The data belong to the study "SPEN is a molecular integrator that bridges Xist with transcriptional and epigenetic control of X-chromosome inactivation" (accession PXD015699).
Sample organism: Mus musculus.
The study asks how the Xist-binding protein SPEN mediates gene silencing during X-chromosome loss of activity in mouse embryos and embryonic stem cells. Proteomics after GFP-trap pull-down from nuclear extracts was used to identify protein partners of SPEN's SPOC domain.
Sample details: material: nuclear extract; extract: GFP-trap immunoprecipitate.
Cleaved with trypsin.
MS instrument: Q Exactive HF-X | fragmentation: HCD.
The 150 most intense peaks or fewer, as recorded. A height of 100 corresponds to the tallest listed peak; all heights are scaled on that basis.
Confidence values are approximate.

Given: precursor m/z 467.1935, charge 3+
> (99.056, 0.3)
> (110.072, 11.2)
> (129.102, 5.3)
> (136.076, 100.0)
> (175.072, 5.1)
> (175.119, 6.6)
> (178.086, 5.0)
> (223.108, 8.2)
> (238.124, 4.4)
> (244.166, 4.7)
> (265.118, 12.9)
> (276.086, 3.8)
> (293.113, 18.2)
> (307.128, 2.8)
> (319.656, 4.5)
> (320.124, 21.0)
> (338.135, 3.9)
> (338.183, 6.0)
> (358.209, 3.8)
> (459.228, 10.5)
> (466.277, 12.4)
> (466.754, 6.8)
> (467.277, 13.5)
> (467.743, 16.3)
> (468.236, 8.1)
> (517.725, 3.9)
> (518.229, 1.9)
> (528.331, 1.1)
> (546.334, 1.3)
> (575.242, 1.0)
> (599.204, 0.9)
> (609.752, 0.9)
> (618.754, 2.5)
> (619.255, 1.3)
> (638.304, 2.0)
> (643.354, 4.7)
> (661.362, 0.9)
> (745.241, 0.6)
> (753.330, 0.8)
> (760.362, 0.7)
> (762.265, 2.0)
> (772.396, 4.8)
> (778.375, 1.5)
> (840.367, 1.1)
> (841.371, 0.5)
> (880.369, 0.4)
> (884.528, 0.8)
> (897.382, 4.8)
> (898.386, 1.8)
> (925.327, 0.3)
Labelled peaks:
| m/z | ion |
|---|---|
| 175.119 | y1 +R |
| 338.183 | y2 +Y |
| 238.124 | y3^2 +H |
| 638.304 | y4 +Y |
| 319.656 | y4^2 |
| 753.330 | y5 +D |
| 840.367 | y6 +S |
| 897.382 | y7 +G |
| 517.725 | y8^2 +H |
| 575.242 | y9^2 +D |
| 618.754 | y10^2 +S |
| 762.265 | b7 |
| 925.327 | b8 +Y |
| 609.752 | y10-18^2 |
| 223.108 | a2 |
| 338.135 | a3 |
| 110.072 | Imm-H |
| 136.076 | Imm-Y |
| 518.229 | y8^2 M+1 |
| 619.255 | y10^2 M+1 |
| 841.371 | y6 M+1 |
| 898.386 | y7 M+1 |
Best match: YSDHGSDYHYR
P(correct): 0.99
Also possible: -
Monoisotopic mass: 1398.5589 Da; Precursor mass error: -0.2 ppm; Matched intensity: 50%; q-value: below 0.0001; Neutral mass: 1398.559 Da; Order not shown by the fragments: none